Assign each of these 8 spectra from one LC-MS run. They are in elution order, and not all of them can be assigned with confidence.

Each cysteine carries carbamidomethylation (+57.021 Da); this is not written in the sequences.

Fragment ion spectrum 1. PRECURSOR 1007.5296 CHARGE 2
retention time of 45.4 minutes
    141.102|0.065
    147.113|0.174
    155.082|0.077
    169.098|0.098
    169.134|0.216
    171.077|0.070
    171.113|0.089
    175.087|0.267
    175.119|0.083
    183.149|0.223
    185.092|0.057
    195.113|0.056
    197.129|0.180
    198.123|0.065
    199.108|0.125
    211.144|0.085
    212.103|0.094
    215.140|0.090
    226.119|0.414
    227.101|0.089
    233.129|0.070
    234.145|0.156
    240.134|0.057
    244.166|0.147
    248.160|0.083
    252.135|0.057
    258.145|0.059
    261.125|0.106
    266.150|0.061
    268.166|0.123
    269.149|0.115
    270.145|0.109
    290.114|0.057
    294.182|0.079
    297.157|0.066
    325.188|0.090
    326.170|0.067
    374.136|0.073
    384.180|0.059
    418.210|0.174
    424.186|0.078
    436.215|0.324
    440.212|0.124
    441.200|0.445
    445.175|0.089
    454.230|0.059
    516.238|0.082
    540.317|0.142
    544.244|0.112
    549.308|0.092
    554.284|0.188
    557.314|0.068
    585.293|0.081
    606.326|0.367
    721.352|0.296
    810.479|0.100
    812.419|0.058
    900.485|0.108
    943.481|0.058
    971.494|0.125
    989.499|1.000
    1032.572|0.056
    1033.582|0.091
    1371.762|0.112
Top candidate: VPEM(ox)AVPDVHLPEVQLPK (very likely, 90%)
Elemental formula: C91H148N22O27S
Taxon: Felis catus
Observed mass: 2013.045 Da
Peaks accounted for:
- a2, 169.134
- b2, 197.129
- y1, 147.113
- y2, 244.166
- b5, 544.244
- y12, 1371.762
- y7, 810.479
- b3, 326.170

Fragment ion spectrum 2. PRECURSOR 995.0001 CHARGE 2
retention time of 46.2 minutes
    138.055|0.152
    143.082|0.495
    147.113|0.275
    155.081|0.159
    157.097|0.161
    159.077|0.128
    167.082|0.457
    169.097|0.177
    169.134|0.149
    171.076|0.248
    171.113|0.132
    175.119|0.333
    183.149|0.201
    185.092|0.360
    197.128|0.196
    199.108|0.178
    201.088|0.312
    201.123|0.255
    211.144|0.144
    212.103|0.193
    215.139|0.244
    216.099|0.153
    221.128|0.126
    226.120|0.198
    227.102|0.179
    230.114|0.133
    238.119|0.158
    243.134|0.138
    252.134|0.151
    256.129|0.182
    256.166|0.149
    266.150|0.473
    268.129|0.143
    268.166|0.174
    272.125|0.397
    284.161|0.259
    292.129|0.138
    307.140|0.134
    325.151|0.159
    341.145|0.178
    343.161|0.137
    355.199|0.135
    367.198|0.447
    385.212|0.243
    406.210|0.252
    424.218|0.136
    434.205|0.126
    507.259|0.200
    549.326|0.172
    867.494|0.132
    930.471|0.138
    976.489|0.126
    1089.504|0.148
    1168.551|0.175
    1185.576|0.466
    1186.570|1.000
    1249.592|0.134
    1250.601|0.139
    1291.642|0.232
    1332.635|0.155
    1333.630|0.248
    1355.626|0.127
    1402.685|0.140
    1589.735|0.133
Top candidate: AASGFISPLSAECM(ox)LQYK (toss-up, 55%) / SAPSVTLFPPSNEELSANK isolated at M+1 (long shot, 20%)
Observed mass: 1987.986 Da
Peaks accounted for for the first candidate:
- b2, 143.082
- y1, 147.113
- a5, 406.210
- y11-CH4SO, 1291.642
- b3-H2O, 212.103
- b3, 230.114
- y11, 1355.626
- b5, 434.205

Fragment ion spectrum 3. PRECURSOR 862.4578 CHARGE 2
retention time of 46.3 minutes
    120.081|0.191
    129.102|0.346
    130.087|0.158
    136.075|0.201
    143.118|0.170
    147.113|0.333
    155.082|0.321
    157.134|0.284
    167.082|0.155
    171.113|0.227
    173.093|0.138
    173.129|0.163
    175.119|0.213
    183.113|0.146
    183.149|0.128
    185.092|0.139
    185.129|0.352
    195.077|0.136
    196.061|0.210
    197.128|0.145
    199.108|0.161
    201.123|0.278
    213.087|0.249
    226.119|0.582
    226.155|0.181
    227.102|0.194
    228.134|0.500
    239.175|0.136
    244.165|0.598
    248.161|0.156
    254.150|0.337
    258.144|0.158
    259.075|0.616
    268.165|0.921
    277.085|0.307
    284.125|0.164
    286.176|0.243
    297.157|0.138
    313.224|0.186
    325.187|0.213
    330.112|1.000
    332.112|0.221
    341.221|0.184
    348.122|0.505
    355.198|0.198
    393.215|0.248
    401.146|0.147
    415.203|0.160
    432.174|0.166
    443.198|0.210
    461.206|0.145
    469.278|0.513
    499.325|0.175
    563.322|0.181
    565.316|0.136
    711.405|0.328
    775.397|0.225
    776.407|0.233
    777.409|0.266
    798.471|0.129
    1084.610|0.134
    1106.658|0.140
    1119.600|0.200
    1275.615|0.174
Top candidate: IGIGLSPAM(ox)SYSALVTK (toss-up, 55%)
Observed mass: 1722.901 Da
Peaks accounted for:
- y1-H2O, 129.102
- y1, 147.113
- y15^2, 777.409
- b2, 171.113
- immonium Y, 136.075
- y11-CH4SO, 1119.600
- a4, 313.224
- b4, 341.221
- a2, 143.118
- y1-NH3, 130.087
- y2, 248.161
Looks chimeric with: EM(ox)ALLATSLPDGIM(ox)VK/2 at m/z 860.95, with b2 277.085, b3 348.122, y3 393.215, b4 461.206, y5 563.322, y7 775.397

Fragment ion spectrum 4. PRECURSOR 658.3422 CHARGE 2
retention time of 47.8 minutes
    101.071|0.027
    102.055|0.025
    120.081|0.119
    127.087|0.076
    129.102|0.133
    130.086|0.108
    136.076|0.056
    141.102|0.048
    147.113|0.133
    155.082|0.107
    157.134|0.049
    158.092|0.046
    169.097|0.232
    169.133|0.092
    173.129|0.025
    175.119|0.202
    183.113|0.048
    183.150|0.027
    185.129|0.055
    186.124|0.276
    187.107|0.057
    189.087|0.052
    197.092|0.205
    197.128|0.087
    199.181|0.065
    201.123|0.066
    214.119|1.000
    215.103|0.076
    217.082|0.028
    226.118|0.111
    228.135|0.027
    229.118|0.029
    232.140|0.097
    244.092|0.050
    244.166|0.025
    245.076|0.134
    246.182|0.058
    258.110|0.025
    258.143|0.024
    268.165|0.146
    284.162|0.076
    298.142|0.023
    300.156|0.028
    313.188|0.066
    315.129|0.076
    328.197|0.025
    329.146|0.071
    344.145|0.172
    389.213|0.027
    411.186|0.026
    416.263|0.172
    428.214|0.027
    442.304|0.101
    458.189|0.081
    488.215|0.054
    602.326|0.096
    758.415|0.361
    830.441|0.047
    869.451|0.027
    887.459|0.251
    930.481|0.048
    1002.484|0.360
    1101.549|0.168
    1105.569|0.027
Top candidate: VNVDEVGGEALGR isolated at M+1 (very likely, 90%)
Elemental formula: C54H91N17O21
Observed mass: 1314.670 Da (M+1 peak)
Peaks accounted for:
- b2, 214.119
- y8, 758.415
- y10, 1002.484
- a2, 186.124
- y9, 887.459
- b2-NH3, 197.092
- y1, 175.119
- int VDE, 344.145
- y4, 416.263
- y11, 1101.549
- int DE, 245.076
- y2, 232.140
- y6, 602.326
- int NVDE, 458.189
- int GGEA, 315.129
- int VD, 215.103
- int NVD, 329.146
- int EV-CO, 201.123
- b3, 313.188
- int VD-CO, 187.107
- int AL, 185.129
- int GGE, 244.092
- int AL-CO, 157.134
- y1-NH3, 158.092
- int EV, 229.118
- int DE-CO, 217.082
- b4, 428.214
- y9-H2O, 869.451
- b4-NH3, 411.186
- immonium E, 102.055
- y3-NH3, 328.197
- int GEA, 258.110

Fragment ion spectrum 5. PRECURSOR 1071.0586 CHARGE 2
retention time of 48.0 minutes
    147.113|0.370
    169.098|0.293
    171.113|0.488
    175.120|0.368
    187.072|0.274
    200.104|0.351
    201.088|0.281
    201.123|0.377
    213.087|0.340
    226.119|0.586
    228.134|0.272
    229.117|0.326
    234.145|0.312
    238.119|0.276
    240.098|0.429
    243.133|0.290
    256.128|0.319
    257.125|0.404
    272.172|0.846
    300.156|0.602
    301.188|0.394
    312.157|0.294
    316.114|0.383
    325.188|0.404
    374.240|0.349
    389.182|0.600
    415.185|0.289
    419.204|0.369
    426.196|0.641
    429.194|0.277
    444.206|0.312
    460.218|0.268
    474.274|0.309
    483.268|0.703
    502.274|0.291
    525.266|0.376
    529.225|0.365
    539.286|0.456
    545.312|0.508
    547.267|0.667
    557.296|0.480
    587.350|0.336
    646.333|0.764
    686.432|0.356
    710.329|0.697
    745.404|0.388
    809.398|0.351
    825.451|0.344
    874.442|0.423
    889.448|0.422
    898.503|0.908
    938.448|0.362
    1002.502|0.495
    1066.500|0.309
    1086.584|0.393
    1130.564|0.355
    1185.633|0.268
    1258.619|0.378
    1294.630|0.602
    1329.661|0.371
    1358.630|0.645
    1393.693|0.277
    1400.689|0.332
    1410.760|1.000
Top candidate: APSFGISAPQVSTPDVNVNLK (near certain, 99%)
Elemental formula: C95H153N25O31
Taxon: Felis catus
Observed mass: 2140.103 Da
Peaks accounted for:
- y13, 1410.760
- y8, 898.503
- y10, 1086.584
- y1, 147.113
- y6, 686.432
- y3, 374.240
- y5, 587.350
- b3, 256.128
- b2, 169.098
- b3-H2O, 238.119
- a3, 228.134
- b5, 460.218
- y11, 1185.633
Looks chimeric with: VAEDLESEGLM(ox)AEEVQAAQQQEVYGAM(ox)PR/3 at m/z 1070.83, with b2 171.113, y1 175.120, y2 272.172, b3 300.156, b4 415.185, y3 419.204, y5 547.267, y6 710.329, y7 809.398, y8 938.448, y9 1066.500

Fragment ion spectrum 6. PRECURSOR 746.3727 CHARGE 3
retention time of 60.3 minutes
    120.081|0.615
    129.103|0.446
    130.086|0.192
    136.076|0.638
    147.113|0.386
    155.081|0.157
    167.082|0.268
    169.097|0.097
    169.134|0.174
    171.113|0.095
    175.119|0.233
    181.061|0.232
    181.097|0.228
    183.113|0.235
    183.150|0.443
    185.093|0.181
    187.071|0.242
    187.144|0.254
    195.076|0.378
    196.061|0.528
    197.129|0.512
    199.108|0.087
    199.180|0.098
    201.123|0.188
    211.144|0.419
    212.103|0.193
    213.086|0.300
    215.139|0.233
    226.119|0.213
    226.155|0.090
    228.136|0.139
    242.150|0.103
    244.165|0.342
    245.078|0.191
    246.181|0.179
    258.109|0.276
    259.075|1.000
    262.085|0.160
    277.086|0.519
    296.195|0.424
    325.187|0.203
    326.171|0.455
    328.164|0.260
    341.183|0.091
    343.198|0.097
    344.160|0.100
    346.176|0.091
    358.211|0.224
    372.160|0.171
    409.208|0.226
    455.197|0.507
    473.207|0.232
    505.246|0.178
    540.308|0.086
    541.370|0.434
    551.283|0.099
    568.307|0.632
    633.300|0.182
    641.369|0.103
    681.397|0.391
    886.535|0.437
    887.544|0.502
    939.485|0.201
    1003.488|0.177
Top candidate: IPGSVNIPLDEVGEALQM(ox)NPK (very likely, 90%)
Elemental formula: C97H161N25O33S
Taxon: Felis catus
Observed mass: 2236.096 Da
Peaks accounted for:
- b6, 568.307
- int PLD, 326.171
- y1-H2O, 129.103
- a2, 183.150
- b2, 211.144
- b7, 681.397
- y1, 147.113
- y2, 244.165
- int GEA, 258.109
- y7^2, 409.208
- y3, 358.211
- int NIP, 325.187
- y9-CH4SO, 939.485
- y1-NH3, 130.086
- y5, 633.300
- y4, 505.246
- y9, 1003.488
- b6-NH3, 551.283
- y3-NH3, 341.183
- y2-H2O, 226.155

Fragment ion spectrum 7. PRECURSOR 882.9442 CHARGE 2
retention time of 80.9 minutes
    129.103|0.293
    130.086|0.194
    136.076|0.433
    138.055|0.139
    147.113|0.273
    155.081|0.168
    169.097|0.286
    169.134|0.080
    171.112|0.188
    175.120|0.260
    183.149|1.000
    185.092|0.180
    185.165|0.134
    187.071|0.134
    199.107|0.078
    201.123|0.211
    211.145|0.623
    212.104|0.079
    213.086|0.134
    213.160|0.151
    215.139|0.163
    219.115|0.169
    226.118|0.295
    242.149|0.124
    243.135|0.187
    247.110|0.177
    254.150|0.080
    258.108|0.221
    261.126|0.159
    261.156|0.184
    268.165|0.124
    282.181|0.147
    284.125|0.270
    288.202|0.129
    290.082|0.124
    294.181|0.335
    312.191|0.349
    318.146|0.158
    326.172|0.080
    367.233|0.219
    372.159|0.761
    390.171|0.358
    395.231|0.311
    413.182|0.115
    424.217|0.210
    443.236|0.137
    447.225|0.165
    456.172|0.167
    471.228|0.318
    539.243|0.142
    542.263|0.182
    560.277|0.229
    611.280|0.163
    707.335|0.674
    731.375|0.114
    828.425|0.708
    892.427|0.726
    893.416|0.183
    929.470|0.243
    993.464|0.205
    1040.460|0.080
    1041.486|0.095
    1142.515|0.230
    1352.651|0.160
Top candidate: ELM(ox)VALVTPPAM(ox)FDAK (very likely, 90%)
Elemental formula: C79H129N17O24S2
Taxon: Felis catus
Observed mass: 1763.874 Da
Peaks accounted for:
- b3-H2O, 372.159
- y8, 892.427
- y8-CH4SO, 828.425
- b3, 390.171
- b4-H2O, 471.228
- int VTPP, 395.231
- y1-H2O, 129.103
- y1, 147.113
- y9-CH4SO, 929.470
- b5, 560.277
- y2-NH3, 201.123
- y1-NH3, 130.086
- b2, 243.135
- b5-H2O, 542.263
- a2, 215.139
- y7-CH4SO, 731.375
- b3-CH4SO, 326.172

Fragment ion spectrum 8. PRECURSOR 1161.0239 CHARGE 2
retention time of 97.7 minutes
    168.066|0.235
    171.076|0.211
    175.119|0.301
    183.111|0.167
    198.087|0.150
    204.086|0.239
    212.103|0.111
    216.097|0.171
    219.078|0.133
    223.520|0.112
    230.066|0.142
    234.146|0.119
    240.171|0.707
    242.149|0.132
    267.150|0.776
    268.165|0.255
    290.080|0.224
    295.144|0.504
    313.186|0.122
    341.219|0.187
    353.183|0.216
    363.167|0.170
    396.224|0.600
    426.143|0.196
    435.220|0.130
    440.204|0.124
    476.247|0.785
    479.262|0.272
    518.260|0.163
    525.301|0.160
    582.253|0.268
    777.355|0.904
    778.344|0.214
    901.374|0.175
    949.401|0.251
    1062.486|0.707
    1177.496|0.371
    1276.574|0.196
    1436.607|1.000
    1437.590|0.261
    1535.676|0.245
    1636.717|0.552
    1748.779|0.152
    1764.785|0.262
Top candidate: ECPGIQTVCVDLGDWDATER (near certain, 99%)
Elemental formula: C96H149N27O36S2
Observed mass: 2320.033 Da
Peaks accounted for:
- y12, 1436.607
- y6, 777.355
- y4, 476.247
- y9, 1062.486
- int PGIQ, 396.224
- y14, 1636.717
- y1, 175.119
- y15, 1764.785
- int PGI, 268.165
- y8, 949.401
- y13, 1535.676
- b2, 290.080
- y11, 1276.574
- b4-H2O, 426.143
- int IQ, 242.149

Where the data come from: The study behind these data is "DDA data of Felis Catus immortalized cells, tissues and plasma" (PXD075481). The biological material was derived from Felis catus. Sample details: material: brain tissue; health: healthy. Enzyme: trypsin. Spectra from Q Exactive HF, fragmentation method HCD.